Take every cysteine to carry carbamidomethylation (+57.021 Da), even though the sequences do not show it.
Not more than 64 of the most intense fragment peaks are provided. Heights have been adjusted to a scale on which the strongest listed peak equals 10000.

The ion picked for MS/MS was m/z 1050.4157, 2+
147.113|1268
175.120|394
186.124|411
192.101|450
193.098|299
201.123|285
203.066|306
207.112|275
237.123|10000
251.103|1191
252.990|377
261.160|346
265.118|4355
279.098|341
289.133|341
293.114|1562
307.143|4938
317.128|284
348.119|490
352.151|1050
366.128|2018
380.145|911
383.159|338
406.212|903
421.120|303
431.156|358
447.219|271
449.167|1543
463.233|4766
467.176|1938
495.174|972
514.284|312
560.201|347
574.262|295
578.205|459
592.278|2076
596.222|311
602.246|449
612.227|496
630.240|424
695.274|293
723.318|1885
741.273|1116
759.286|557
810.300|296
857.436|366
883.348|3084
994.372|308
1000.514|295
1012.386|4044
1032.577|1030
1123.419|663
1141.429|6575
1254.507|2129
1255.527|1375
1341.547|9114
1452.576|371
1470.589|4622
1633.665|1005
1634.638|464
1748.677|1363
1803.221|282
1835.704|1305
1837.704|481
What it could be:
1. TYSDYESLEECMEGVCK: 99%
Formula: C86H130N20O35S3; Calculated monoisotopic mass: 2098.8170 Da; Matched intensity: 89%; Bonds covered: 15 of 16; From protein: Enhancer of rudimentary homolog (NEMVEDRAFT_v1g183841, A7RZR0); Position in protein: 18-34; Organism: Nematostella vectensis; Observed mass: 2098.817 Da
Assigned peaks: 147.113 [y1+]; 201.123 [internal SL]; 203.066 [internal SD]; 237.123 [a2+]; 251.103 [internal YS]; 265.118 [b2+]; 279.098 [internal DY]; 289.133 [y2-H2O+]; 293.114 [internal YE]; 307.143 [y2+]; 317.128 [internal GVC]; 348.119 [internal YSD-H2O]; 352.151 [b3+]; 366.128 [internal YSD]; 380.145 [internal YES]; 406.212 [y3+]; 421.120 [internal ECM]; 449.167 [b4-H2O+]; 463.233 [y4+]; 467.176 [b4+]; 495.174 [internal SDYE]; 574.262 [y5-H2O+]; 592.278 [y5+]; 602.246 [a5+]; 612.227 [b5-H2O+]; 630.240 [b5+]; 723.318 [y6+]; 741.273 [b6-H2O+]; 759.286 [b6+]; 883.348 [y7+]; 994.372 [y8-H2O+]; 1012.386 [y8+]; 1123.419 [y9-H2O+]; 1141.429 [y9+]; 1254.507 [y10+]; 1341.547 [y11+]; 1452.576 [y12-H2O+]; 1470.589 [y12+]; 1633.665 [y13+]; 1748.677 [y14+]; 1835.704 [y15+]

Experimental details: Sample from Nematostella vectensis. Proteins were subjected to digestion with trypsin. The instrument used was Q Exactive. The peak lists were processed by MaxQuant, which moves fragments of known charge to their 1+ m/z.